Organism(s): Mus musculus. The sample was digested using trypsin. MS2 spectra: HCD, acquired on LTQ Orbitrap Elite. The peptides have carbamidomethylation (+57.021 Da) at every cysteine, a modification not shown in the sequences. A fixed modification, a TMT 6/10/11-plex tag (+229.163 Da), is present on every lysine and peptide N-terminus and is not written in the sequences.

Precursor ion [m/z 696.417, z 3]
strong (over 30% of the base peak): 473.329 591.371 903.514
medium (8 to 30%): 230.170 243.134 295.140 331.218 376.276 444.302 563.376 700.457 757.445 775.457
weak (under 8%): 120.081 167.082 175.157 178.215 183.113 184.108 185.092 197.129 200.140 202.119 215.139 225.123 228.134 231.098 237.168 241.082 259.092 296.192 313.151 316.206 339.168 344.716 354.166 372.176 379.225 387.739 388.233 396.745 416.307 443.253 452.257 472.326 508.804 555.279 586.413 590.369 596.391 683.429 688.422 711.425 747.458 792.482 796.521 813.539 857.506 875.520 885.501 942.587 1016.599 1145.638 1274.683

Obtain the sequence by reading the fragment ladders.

The precursor at m/z 696.417 with charge 3+ has a neutral mass of 2086.229 Da.

The y ions, taken from the C-terminus, build up from water plus a proton (19.018):
y1 376.276: +357.258 = K(+229.16)
y2 473.329: +97.053 = P
y3 586.413: +113.084 = L/I
y4 700.457: +114.044 = N
y5 813.539: +113.082 = L/I
y6 942.587: +129.048 = E
Gap between the last y ion and the whole peptide (MH+): 1144.65 = an unread stretch

b ions: N-terminus first, starting mass one proton (1.007):
b1 331.218: +330.211 = T with the terminal +229.16
b2 444.302: +113.084 = L/I
b3 591.371: +147.069 = F
b4 688.422: +97.051 = P
b5 775.457: +87.035 = S
b6 903.514: +128.057 = Q
b7 1016.599: +113.085 = L/I
b8 1145.638: +129.039 = E
b9 1274.683: +129.045 = E

Peptide: TLFPSQIEELNLPK | calculated mass: 2086.208 Da. The mass differences alone cannot distinguish L from I.

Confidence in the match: 90%
Peak annotations: y_1 = 376.276, y_2 = 473.329, y_2++ = 237.168, y_3 = 586.413, y_4 = 700.457, y_5 = 813.539, y_6 = 942.587, b_1 = 331.218, b_2 = 444.302, b_3 = 591.371, b_4 = 688.422, b_5 = 775.457, b_6 = 903.514, b_7 = 1016.599, b_8 = 1145.638, b_9 = 1274.683, y_4-NH3 = 683.429, b_5-H2O = 757.445, b_6-H2O = 885.501, a_2 = 416.307, a_3 = 563.376, a_5 = 747.458, a_6 = 875.520, int(PS-H2O) = 167.082, int(PS) = 185.092, int(LN-CO) = 200.140, int(IE-CO) = 215.139, int(IE-H2O) = 225.123, int(LN) = 228.134, int(EE-CO) = 231.098, int(EE-H2O) = 241.082, int(IE) = 243.134, int(EE) = 259.092, int(PSQ-H2O) = 295.140, int(PSQ) = 313.151, int(IEE-H2O) = 354.166, int(IEE) = 372.176, int(PSQIE) = 555.279, F immonium = 120.081, whole tag = 230.170